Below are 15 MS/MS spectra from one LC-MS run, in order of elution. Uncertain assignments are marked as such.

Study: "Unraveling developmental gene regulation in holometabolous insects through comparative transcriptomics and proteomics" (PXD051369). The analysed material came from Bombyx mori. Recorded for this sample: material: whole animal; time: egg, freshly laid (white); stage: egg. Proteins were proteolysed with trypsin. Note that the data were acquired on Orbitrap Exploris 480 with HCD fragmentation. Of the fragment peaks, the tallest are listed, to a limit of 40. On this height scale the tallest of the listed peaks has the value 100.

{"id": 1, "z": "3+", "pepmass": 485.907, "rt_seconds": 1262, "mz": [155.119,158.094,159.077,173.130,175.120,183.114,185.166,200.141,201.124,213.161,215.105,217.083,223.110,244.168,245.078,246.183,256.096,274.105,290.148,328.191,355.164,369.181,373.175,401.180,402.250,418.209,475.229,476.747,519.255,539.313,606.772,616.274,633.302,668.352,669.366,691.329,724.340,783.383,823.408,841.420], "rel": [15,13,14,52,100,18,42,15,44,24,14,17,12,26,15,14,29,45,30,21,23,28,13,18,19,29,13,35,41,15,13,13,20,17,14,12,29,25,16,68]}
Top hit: IKDEGQDEHNIR as its M+2 isotope
Conf.: 90%
Theoretical neutral mass: 1452.6957 Da
Bonds covered: 6 of 11
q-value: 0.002
Peak assignments: {"y1": 175.120, "y3": 402.250, "y4": 539.313, "y5": 668.352, "y6": 783.383, "y10^2+": 606.772, "y1-NH3": 158.094}

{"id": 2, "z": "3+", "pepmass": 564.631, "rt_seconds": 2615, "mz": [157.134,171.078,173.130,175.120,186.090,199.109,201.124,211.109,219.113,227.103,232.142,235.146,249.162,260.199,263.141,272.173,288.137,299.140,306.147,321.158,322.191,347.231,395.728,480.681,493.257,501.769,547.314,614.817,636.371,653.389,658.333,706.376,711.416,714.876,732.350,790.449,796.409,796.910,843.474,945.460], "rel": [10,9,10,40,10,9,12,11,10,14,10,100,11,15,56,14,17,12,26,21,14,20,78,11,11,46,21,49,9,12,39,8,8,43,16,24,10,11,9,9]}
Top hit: VYLSPEPDHPQRPR as its M+1 isotope
Conf.: 99%
Theoretical neutral mass: 1689.8587 Da
Bonds covered: 9 of 13
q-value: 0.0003
Peak assignments: {"y1": 175.120, "y2": 272.173, "y5": 653.389, "y6": 790.449, "y6^2+": 395.728, "y8^2+": 501.769, "y10^2+": 614.817, "y11^2+": 658.333, "y12^2+": 714.876, "y13^2+": 796.409, "b2": 263.141, "y8-NH3^2+": 493.257, "a2": 235.146, "int(LS-CO)": 173.130, "int(PE-CO)": 199.109, "int(LS)": 201.124, "int(PE)": 227.103, "y13^2+ isotope": 796.910}

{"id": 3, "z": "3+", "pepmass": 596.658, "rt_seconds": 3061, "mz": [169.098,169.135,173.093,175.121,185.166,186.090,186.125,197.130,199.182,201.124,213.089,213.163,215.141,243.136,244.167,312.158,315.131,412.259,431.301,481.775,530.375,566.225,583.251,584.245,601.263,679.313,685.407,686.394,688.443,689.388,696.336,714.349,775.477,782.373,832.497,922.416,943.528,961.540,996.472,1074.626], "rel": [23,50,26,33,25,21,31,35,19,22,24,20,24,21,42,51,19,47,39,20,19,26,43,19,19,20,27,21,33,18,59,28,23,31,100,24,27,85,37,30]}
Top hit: QEGQGTIIEGSGTVK(cam)VK
Conf.: 65%
Other contenders: QEGQGTIIEGSGTVKVK(cam), probability 5%
Peak assignments (best match): {"y3": 431.301, "y4": 530.375, "y6": 688.443, "y7": 775.477, "y8": 832.497, "y9": 961.540, "y10": 1074.626, "b3": 315.131, "b6": 601.263, "b7": 714.349, "y9-H2O": 943.528, "b6-H2O": 583.251, "b7-H2O": 696.336, "b10-NH3": 996.472, "int(GQ)": 186.090, "int(TI-H2O)": 197.130, "int(TV)": 201.124, "int(TI)": 215.141, "int(IE)": 243.136}

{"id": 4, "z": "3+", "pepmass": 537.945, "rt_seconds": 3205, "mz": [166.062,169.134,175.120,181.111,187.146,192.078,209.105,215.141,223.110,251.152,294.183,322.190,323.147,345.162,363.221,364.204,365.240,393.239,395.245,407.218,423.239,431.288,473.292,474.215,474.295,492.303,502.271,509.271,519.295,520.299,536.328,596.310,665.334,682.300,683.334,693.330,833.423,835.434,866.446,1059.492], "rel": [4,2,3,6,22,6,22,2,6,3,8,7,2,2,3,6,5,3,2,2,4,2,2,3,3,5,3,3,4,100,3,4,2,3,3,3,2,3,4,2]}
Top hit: TLAHLQEGPS(-h2o)SGSAFK
Conf.: 25%
Other contenders: TLAHLQE(-h2o)GPSSGSAFK, probability 10%
Peak assignments (best match): {"y2": 294.183, "y5": 509.271, "y6": 596.310, "y7": 665.334, "b2": 215.141, "b4": 423.239, "b5": 536.328, "y11-NH3": 1059.492, "b8-NH3": 833.423, "a2": 187.146, "a4": 395.245}

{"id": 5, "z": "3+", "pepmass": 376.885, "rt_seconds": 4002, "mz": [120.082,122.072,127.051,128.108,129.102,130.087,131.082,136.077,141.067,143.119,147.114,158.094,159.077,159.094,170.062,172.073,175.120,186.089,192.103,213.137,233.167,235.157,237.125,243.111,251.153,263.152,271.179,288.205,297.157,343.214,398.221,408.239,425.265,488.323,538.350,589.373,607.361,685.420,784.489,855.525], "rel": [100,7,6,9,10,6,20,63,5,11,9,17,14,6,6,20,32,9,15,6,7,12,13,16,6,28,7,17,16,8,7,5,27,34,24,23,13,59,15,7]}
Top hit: TGNAVFLHIR as its M+1 isotope
Conf.: 99%
Theoretical neutral mass: 1126.6247 Da
Bonds covered: 8 of 9
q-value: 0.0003
Peak assignments: {"y1": 175.120, "y2": 288.205, "y3": 425.265, "y3^2+": 213.137, "y4": 538.350, "y5": 685.420, "y5^2+": 343.214, "y6": 784.489, "y7": 855.525, "b2": 159.077, "y1-NH3": 158.094, "y2-NH3": 271.179, "y3-NH3": 408.239, "b2-H2O": 141.067, "a2": 131.082, "int(GN)": 172.073, "int(NA)": 186.089, "int(GNA)": 243.111, "int(LH)": 251.153, "int(FLH)": 398.221, "imm. F": 120.082}

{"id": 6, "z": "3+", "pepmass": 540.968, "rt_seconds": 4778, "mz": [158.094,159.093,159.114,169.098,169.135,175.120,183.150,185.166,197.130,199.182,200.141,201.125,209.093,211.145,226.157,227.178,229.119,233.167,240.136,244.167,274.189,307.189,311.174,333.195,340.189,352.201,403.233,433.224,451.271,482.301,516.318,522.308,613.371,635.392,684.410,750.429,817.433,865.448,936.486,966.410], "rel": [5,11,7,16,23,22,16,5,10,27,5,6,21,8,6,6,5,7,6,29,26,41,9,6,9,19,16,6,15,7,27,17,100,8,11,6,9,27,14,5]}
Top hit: LTHVALDDAAPLEVR as its M+1 isotope
Conf.: 99%
Theoretical neutral mass: 1618.8679 Da
Bonds covered: 11 of 14
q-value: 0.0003
Peak assignments: {"y1": 175.120, "y2": 274.189, "y3": 403.233, "y4": 516.318, "y5": 613.371, "y5^2+": 307.189, "y6": 684.410, "b3": 352.201, "b4": 451.271, "b5": 522.308, "b6": 635.392, "b8": 865.448, "b8^2+": 433.224, "b9": 936.486, "y1-NH3": 158.094, "b2-H2O": 197.130, "int(AP)": 169.098, "int(PL-CO)": 183.150, "int(LD-CO)": 201.125, "int(PL)": 211.145, "int(LD)": 229.119, "int(AAP)": 240.136, "int(PLE)": 340.189}

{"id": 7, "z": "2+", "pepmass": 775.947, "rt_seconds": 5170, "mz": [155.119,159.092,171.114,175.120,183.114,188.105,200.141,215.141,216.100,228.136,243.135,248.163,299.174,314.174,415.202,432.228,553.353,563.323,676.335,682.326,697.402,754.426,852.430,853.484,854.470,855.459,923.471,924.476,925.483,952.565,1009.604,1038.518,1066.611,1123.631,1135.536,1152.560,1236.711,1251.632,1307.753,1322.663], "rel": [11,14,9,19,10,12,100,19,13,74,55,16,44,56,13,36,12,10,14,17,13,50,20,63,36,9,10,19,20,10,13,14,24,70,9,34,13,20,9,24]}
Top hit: LEALGGGVVGGSPAPLR as its M+1 isotope
Conf.: 99%
Theoretical neutral mass: 1548.8624 Da
Bonds covered: 9 of 16
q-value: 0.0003
Peak assignments: {"y1": 175.120, "y5": 553.353, "y7": 697.402, "y8": 754.426, "y10": 952.565, "y12": 1066.611, "y13": 1123.631, "y14": 1236.711, "y15": 1307.753, "b2": 243.135, "b3": 314.174, "b10": 853.484, "a2": 215.141, "int(LG)": 171.114, "int(LGG)": 228.136, "int(ALGG)": 299.174}

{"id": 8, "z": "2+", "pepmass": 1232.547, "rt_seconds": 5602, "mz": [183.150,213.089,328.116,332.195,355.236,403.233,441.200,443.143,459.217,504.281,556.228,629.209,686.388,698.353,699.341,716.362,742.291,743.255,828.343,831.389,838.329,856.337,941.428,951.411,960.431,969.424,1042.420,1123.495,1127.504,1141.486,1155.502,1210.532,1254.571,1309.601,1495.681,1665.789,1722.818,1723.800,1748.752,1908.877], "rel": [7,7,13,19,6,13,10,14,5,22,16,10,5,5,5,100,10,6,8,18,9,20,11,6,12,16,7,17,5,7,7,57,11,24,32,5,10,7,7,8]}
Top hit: LPDDN(deam)GEGGIWVSYEDPDTAGQK
Conf.: 98%
Theoretical neutral mass: 2463.0714 Da
Bonds covered: 15 of 22
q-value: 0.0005
Peak assignments: {"y3": 332.195, "y4": 403.233, "y5": 504.281, "y7": 716.362, "y8": 831.389, "y9": 960.431, "y10": 1123.495, "y11": 1210.532, "y12": 1309.601, "y13": 1495.681, "y15": 1665.789, "y16": 1722.818, "y18": 1908.877, "b4": 441.200, "b5": 556.228, "b7": 742.291, "b9": 856.337, "b10": 969.424, "b11": 1155.502, "b12": 1254.571, "b16": 1748.752, "y7-H2O": 698.353, "y7-NH3": 699.341, "b9-H2O": 838.329, "b10-H2O": 951.411, "a2": 183.150, "a9": 828.343, "a10": 941.428, "a11": 1127.504, "int(PD)": 213.089, "int(PDD)": 328.116, "int(PDDN(deam))": 443.143, "int(PDDN(deam)GE)": 629.209}

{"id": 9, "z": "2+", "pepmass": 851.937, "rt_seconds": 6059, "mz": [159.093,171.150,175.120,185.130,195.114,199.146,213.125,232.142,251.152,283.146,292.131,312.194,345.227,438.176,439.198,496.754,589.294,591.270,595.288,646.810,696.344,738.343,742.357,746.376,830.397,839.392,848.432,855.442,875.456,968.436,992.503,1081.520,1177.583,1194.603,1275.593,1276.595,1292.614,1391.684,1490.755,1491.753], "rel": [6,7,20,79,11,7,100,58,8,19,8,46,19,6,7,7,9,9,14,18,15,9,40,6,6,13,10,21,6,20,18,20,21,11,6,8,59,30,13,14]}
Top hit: (carb)-AVVVNGQHIFTFDGR
Conf.: 80%
Peak assignments: {"y1": 175.120, "y2": 232.142, "y5": 595.288, "y6": 742.357, "y7": 855.442, "y8": 992.503, "y8^2+": 496.754, "y10": 1177.583, "y10^2+": 589.294}

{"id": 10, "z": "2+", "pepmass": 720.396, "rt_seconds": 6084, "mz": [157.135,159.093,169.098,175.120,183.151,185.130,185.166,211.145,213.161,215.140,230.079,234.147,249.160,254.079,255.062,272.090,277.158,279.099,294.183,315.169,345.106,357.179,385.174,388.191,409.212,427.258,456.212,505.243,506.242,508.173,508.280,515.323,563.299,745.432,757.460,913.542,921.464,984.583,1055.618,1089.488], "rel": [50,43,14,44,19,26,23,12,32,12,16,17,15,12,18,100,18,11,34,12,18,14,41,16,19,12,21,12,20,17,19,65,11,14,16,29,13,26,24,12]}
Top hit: (ac)-DNLAAGVLEPAISK
Conf.: 75%
Peak assignments: {"y2": 234.147, "y5": 515.323, "y9": 913.542, "y10": 984.583, "y11": 1055.618, "b2": 272.090, "b3": 385.174, "b4": 456.212, "b2-H2O": 254.079, "b2-NH3": 255.062, "a3": 357.179, "int(LA-CO)": 157.135, "int(PA)": 169.098, "int(LA)": 185.130, "int(VL-CO)": 185.166, "int(VL)": 213.161}

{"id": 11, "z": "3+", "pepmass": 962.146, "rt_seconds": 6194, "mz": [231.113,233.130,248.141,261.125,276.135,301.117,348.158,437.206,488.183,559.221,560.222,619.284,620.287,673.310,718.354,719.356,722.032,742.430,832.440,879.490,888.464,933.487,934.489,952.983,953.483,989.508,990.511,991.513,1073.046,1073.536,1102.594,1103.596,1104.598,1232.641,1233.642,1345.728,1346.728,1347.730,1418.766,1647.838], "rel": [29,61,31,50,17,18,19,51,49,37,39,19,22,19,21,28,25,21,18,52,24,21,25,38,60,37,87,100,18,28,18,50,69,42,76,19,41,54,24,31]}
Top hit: FRVEPLHPDQDQTLVHYSVWPYSA
Conf.: 60%
Peak assignments: {"y4": 437.206, "b6": 742.430, "b7": 879.490, "b15^2+": 888.464, "b9-H2O": 1073.536, "b18-H2O^2+": 1073.046}

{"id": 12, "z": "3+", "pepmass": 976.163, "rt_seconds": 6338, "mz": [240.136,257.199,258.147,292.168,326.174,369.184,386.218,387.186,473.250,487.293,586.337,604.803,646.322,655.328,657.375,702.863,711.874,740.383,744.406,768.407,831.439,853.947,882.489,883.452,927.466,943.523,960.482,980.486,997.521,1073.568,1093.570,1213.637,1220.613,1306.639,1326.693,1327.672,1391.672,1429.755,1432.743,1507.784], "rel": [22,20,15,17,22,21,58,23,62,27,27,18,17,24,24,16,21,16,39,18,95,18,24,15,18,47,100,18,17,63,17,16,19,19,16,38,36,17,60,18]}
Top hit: LPN(deam)GQTRPLDIDTLGNM(ox)LESSALSPNR
Conf.: 95%
Theoretical neutral mass: 2925.4502 Da
Bonds covered: 14 of 26
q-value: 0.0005
Peak assignments: {"y3": 386.218, "y4": 473.250, "y5": 586.337, "y6": 657.375, "y7": 744.406, "y8": 831.439, "y9": 960.482, "y10": 1073.568, "y11": 1220.613, "y13": 1391.672, "b3": 326.174, "b7": 768.407, "b10": 1093.570, "b13^2+": 711.874, "b16^2+": 853.947, "b17^2+": 927.466, "y13-CH4SO": 1327.672, "b13-H2O^2+": 702.863}

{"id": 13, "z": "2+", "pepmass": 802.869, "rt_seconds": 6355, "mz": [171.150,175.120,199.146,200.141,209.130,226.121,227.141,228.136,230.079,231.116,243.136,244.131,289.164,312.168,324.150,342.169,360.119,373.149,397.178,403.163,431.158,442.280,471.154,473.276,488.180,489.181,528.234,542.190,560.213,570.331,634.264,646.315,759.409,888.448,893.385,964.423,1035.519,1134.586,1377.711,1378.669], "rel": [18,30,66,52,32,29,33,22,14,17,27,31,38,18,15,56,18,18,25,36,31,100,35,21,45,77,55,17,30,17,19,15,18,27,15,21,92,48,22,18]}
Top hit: (ac)-LADADLASATHWEY
Conf.: 40%
Peak assignments: {"y4": 634.264, "y7": 893.385, "y8": 964.423, "b2": 227.141, "b3": 342.169, "b5": 528.234, "b2-H2O": 209.130, "a2": 199.146}

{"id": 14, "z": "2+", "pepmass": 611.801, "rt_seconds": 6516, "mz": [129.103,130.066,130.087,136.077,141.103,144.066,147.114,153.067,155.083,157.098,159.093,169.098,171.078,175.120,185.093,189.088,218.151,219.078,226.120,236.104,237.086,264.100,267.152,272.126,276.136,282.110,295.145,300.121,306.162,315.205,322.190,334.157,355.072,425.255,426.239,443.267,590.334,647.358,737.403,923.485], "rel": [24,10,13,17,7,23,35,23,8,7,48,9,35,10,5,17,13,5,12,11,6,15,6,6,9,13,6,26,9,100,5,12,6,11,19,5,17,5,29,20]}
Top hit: (ac)-EQWFFQPAK
Conf.: 85%
Theoretical neutral mass: 1221.5819 Da
Bonds covered: 7 of 8
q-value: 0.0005
Peak assignments: {"y1": 147.114, "y2": 218.151, "y3": 315.205, "y4": 443.267, "y5": 590.334, "y6": 737.403, "y7": 923.485, "b2": 300.121, "y1-H2O": 129.103, "y1-NH3": 130.087, "y4-H2O": 425.255, "y4-NH3": 426.239, "b2-H2O": 282.110, "a1": 144.066, "a2": 272.126, "int(PA-CO)": 141.103, "int(PA)": 169.098, "int(QP)": 226.120, "int(FF-CO)": 267.152, "int(FQ)": 276.136, "int(FF)": 295.145, "int(WF-CO)": 306.162, "int(WF)": 334.157, "imm. W": 159.093}

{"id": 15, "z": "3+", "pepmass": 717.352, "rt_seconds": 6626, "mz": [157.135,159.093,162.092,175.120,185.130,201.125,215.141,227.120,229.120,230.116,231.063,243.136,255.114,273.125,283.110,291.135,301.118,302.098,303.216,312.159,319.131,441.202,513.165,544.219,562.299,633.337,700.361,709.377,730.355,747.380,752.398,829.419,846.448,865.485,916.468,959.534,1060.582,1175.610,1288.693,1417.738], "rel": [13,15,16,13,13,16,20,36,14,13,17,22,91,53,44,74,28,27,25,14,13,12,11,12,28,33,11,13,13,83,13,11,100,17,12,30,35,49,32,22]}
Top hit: (carb)-EFNDALELDTIVNASGDRK
Conf.: 75%
Peak assignments: {"y2": 303.216, "y5": 562.299, "y6": 633.337, "y7": 747.380, "y8": 846.448, "y9": 959.534, "y10": 1060.582, "y11": 1175.610, "y12": 1288.693, "y13": 1417.738, "y13^2+": 709.377, "y7-NH3": 730.355, "y8-NH3": 829.419, "y13-H2O^2+": 700.361, "int(AL-CO)": 157.135, "int(AL)": 185.130, "int(LD-CO)": 201.125, "int(TI)": 215.141, "int(LD)": 229.120, "int(LE)": 243.136, "int(NDA)": 301.118}